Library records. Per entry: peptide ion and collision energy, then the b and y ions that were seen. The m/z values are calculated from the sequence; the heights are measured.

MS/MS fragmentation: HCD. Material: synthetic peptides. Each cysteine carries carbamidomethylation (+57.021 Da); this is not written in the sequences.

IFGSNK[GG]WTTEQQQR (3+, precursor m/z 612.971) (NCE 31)
(175.119;140) y1
(261.160;290) b2
(303.178;150) y2
(318.181;50) b3
(395.196;30) y6++
(405.213;10) b4
(431.236;250) y3
(445.720;30) y7++
(474.240;20) b7++
(519.256;20) b5
(538.760;20) y8++
(559.295;460) y4
(575.288;10) b9++
(659.829;120) y9++
(688.337;450) y5
(703.839;10) b11++
(716.850;70) y10++
(760.366;90) y11++
(761.394;90) b6
(788.877;320) y12++
(789.385;1000) y6
(831.897;10) b13++
(862.411;390) y13++
(890.433;930) y7
(947.473;30) b7
(1048.521;10) b8
(1076.512;520) y8
(1318.650;30) y9

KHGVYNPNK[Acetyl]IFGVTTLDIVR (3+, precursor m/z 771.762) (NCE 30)
(175.119;110) y1
(266.161;50) b2
(274.187;20) y2
(387.271;160) y3
(422.251;30) b4
(455.730;20) b8++
(502.298;100) y4
(540.783;960) b9++
(585.314;60) b5
(597.325;360) b10++
(615.382;170) y5
(670.859;180) b11++
(699.357;340) b6
(716.430;270) y6
(748.904;90) b13++
(799.428;20) b14++
(807.964;50) y14++
(817.478;630) y7
(910.453;120) b8
(916.546;230) y8
(973.568;880) y9
(1020.549;20) b18++
(1080.558;190) b9
(1120.636;1000) y10
(1193.643;190) b10
(1233.720;200) y11

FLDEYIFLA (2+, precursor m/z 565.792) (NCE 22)
(203.139;360) y2
(261.160;240) b2
(350.207;120) y3
(668.293;190) b5
(781.377;500) b6
(928.445;1000) b7
(1041.529;70) b8

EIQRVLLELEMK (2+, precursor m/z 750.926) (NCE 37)
(147.113;510) y1
(243.134;190) b2
(278.153;620) y2
(370.227;50) b6++
(407.196;100) y3
(426.769;50) b7++
(491.290;70) b8++
(520.280;140) y4
(527.294;90) b4
(626.362;80) b5
(629.863;10) y10++
(649.323;60) y5
(686.405;10) y11++
(739.446;250) b6
(762.407;40) y6
(852.530;250) b7
(875.491;40) y7
(974.559;10) y8
(981.573;1000) b8
(1094.657;290) b9
(1223.699;650) b10
(1354.740;80) b11

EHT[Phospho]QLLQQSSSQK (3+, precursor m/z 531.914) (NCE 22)
(147.113;70) y1
(332.667;110) y6++
(345.136;100) b5++
(362.203;70) y3
(396.696;470) y7++
(401.678;240) b6++
(449.235;240) y4
(453.238;300) y8++
(465.708;330) b7++
(509.780;40) y9++
(529.737;220) b8++
(536.267;770) y5
(573.253;80) b9++
(576.181;50) b4
(664.326;1000) y6
(689.265;880) b5
(792.385;740) y7
(802.349;470) b6
(905.469;70) y8
(930.408;100) b7